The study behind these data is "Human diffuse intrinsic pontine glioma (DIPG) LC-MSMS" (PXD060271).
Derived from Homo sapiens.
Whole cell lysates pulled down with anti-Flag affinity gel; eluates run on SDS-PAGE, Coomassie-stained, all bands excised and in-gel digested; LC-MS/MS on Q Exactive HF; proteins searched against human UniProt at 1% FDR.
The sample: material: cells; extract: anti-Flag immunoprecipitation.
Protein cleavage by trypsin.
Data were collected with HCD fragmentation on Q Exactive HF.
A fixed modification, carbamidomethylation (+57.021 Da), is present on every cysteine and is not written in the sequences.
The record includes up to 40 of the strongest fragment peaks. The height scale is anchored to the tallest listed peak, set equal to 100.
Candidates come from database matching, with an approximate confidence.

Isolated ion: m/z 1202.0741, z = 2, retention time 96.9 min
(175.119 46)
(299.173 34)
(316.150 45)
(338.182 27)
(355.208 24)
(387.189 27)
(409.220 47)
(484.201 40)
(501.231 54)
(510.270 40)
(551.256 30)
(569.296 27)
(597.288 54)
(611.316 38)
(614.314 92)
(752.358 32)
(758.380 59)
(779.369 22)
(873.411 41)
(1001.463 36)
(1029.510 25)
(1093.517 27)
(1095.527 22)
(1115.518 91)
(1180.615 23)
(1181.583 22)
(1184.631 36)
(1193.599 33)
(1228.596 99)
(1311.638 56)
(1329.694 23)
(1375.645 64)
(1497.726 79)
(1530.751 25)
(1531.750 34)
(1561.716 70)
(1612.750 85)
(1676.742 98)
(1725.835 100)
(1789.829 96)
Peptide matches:
* SDIANILDWM(+15.99)LNQDFTTAYR [99%]
Molecular formula: C106H159N27O35S
Precursor error: +5.2 ppm
Matched intensity: 78%
Source protein: Replication factor C subunit 5 (RFC5, P40937)
Protein positions: 245-264
Observed mass: 2402.134 Da
Order not shown by the fragments: S1-I3
Fragment ions: 175.119 y1; 299.173 internal-IAN; 316.150 b3; 338.182 y2; 387.189 b4; 409.220 y3; 484.201 b5-NH3; 501.231 b5; 510.270 y4; 597.288 b6-NH3; 611.316 y5; 614.314 b6; 758.380 y6; 873.411 y7; 1001.463 y8; 1115.518 y9; 1228.596 y10; 1311.638 y11-CH4SO; 1375.645 y11; 1530.751 b13; 1531.750 b13 13C; 1561.716 y12; 1612.750 y13-CH4SO; 1676.742 y13; 1725.835 y14-CH4SO; 1789.829 y14